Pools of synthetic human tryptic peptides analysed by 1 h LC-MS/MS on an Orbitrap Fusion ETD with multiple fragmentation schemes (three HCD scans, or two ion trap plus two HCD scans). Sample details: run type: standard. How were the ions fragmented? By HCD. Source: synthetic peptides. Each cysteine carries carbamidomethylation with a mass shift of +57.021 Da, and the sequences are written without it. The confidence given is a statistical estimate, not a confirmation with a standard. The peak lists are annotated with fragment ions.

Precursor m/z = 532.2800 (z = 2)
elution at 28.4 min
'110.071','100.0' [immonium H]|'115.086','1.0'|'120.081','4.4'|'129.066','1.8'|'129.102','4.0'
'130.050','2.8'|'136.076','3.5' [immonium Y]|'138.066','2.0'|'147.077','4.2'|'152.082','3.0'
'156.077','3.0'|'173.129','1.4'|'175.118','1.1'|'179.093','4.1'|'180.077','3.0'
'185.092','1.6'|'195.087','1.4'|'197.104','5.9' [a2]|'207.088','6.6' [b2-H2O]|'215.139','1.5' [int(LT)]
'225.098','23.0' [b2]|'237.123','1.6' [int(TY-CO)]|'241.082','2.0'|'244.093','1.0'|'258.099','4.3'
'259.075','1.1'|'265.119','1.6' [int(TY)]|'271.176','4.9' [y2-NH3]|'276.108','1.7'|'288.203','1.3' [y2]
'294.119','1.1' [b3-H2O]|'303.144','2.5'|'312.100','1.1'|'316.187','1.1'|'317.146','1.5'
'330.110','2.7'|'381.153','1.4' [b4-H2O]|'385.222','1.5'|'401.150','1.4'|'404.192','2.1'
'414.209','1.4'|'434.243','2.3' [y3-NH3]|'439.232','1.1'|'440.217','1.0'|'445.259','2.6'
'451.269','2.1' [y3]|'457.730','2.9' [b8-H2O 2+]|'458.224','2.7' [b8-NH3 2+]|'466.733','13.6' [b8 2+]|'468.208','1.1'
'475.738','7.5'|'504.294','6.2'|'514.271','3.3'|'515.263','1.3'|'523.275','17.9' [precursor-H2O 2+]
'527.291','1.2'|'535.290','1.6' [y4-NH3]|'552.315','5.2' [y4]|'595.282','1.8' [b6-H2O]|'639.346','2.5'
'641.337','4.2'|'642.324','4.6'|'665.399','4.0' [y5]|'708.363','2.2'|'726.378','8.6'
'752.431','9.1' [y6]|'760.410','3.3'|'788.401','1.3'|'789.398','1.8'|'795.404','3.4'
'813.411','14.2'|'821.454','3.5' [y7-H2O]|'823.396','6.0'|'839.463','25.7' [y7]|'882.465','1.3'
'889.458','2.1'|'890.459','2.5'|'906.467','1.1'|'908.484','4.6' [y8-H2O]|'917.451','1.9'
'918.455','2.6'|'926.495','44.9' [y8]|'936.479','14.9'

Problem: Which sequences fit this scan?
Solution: HSSSLTYRL
Confidence in the match: 99%

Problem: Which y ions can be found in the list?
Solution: y2, y3, y4, y5, y6, y7 and y8.

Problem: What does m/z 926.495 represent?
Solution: That peak, m/z 926.495, is y8: the last 8 residues (SSSLTYRL), charge 1+.